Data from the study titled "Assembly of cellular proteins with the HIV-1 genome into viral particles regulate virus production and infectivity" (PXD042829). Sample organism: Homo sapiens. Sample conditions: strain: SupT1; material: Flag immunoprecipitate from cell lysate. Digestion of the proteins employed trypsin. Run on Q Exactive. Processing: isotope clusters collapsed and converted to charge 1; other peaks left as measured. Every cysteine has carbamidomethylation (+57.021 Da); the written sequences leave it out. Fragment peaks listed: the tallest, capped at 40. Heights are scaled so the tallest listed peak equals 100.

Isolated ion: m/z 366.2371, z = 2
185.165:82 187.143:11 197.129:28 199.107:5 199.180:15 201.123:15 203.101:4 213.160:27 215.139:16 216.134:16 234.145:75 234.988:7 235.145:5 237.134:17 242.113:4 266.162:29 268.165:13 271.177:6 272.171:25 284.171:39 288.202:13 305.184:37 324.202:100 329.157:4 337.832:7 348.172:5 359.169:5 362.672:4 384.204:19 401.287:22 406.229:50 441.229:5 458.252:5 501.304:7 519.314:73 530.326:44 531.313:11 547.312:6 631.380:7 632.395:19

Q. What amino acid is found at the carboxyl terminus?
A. Lysine, written K.

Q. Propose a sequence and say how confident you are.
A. {"VLLTASK": 0.99}

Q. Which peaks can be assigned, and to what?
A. 185.165: a2 | 187.143: internal LT-28 | 197.129: internal LT-18 | 213.160: b2 | 215.139: internal LT | 216.134: y2-18 | 234.145: y2 | 305.184: y3 | 406.229: y4 | 501.304: y5-18 | 519.314: y5 | 632.395: y6

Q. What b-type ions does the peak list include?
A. b2.

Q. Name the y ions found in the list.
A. y2, y3, y4, y5 and y6.